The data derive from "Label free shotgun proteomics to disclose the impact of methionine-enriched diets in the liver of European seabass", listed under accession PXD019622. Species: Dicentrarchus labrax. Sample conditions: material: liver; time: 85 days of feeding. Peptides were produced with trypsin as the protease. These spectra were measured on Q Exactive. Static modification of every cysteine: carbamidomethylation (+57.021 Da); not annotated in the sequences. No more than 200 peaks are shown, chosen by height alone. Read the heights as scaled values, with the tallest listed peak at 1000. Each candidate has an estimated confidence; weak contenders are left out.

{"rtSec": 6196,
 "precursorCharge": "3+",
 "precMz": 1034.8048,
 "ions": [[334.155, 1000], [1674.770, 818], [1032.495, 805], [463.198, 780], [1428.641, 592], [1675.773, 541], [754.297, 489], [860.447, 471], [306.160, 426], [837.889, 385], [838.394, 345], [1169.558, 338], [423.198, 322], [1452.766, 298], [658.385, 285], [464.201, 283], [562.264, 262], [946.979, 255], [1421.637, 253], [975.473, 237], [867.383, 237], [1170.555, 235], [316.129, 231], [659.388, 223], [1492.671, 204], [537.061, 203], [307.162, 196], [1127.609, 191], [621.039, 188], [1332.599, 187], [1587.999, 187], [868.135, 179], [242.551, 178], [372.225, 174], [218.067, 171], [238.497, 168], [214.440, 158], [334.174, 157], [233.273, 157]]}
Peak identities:
* 306.160 = a2
* 307.162 = a2 M+1
* 316.129 = int. WE
* 334.155 = b2
* 423.198 = int. HGID
* 463.198 = b3
* 464.201 = b3 M+1
* 562.264 = b4
* 658.385 = y5
* 659.388 = y5 M+1
* 837.889 = y15^2+
* 838.394 = y15^2+ M+1
* 860.447 = y7
* 975.473 = y8
* 1032.495 = y9
* 1169.558 = y10
* 1170.555 = y10 M+1
* 1428.641 = b12
* 1674.770 = y15
* 1675.773 = y15 M+1
Top candidate: FWEVISDEHGIDPSGTYHGDSDLQLER
Probability correct: 90%
Modifications: none; Chemical formula: C136H196N36O48; Mass error: -2.5 ppm; Explained intensity: 69%; Species: Dicentrarchus labrax; Neutral mass: 3101.393 Da